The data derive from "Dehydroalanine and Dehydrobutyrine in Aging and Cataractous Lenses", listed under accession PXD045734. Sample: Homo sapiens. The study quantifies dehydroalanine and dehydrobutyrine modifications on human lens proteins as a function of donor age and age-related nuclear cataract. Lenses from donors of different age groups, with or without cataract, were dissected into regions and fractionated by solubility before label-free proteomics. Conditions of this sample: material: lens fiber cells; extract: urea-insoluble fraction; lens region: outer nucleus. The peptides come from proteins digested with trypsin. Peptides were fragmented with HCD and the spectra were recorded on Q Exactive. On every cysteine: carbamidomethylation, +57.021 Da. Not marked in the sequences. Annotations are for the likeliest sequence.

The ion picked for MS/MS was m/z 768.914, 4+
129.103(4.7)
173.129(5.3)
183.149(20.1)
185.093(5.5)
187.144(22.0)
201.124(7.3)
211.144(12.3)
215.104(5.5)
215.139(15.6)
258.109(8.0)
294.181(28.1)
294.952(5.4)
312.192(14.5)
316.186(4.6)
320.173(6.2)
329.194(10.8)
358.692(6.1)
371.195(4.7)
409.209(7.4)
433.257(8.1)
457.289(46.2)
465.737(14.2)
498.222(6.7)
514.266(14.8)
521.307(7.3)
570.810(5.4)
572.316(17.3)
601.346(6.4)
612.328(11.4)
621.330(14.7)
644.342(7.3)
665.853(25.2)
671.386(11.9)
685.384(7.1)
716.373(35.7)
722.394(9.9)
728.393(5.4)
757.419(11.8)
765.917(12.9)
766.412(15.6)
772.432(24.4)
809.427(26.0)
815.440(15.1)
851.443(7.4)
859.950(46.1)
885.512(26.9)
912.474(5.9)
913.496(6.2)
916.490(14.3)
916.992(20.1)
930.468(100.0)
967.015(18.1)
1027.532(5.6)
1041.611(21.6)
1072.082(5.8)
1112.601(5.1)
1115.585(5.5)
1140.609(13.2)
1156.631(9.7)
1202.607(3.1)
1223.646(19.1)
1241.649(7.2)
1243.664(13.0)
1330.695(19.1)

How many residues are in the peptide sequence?
It contains 29 residues.

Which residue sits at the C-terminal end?
That is lysine (K).

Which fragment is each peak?
457.29 = y4; 572.32 = y5 +N[Deamidated]; 671.39 = y6 +V; 772.43 = y7 +T; 885.51 = y8 +L; 1041.61 = y10 +GV; 521.31 = y10^2; 1156.63 = y11 +D; 1243.66 = y12 +S; 1330.70 = y13 +S; 665.85 = y13^2; 722.39 = y14^2 +L; 765.92 = y15^2 +S; 809.43 = y16^2 +S; 859.95 = y17^2 +T; 916.49 = y18^2 +I; 967.02 = y19^2 +T; 1072.08 = y21^2 +PL; 320.17 = b2 +YR; 433.26 = b3 +I; 601.35 = b5 +PA; 716.37 = b6 +D; 358.69 = b6^2; 815.44 = b7 +V; 930.47 = b8 +D; 465.74 = b8^2; 1027.53 = b9 +P; 514.27 = b9^2; 1140.61 = b10 +L; 570.81 = b10^2; 1241.65 = b11 +T; 621.33 = b11^2; 728.39 = b13^2 +IT; 129.10 = y1-H2O; 851.44 = y17-NH3^2; 1223.65 = b11-H2O; 612.33 = b11-H2O^2; 173.13 = internal SL-CO; 183.15 = internal IP-CO; 187.14 = internal LT-CO; 201.12 = internal SL; 211.14 = internal IP; 215.10 = internal DV; 215.14 = internal LT; 294.18 = internal PLT-H2O; 312.19 = internal PLT; 316.19 = internal TIT; 498.22 = internal PADVD; 766.41 = y15^2 iso1; 916.99 = y18^2 iso1

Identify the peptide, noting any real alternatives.
YRIPADVDPLTITSSLSSDGVLTVN[Deamidated]GPRK
Confidence: confident

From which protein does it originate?
Alpha-crystallin B chain (CRYAB, P02511), residues 122 to 150.

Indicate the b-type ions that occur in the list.
b2, b3, b5, b6, b7, b8, b9, b10, b11 and b13.

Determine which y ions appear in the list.
y4, y5, y6, y7, y8, y10, y11, y12, y13, y14, y15, y16, y17, y18, y19 and y21.

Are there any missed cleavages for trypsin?
The enzyme failed to cut after R2 and R28, giving a count of 2.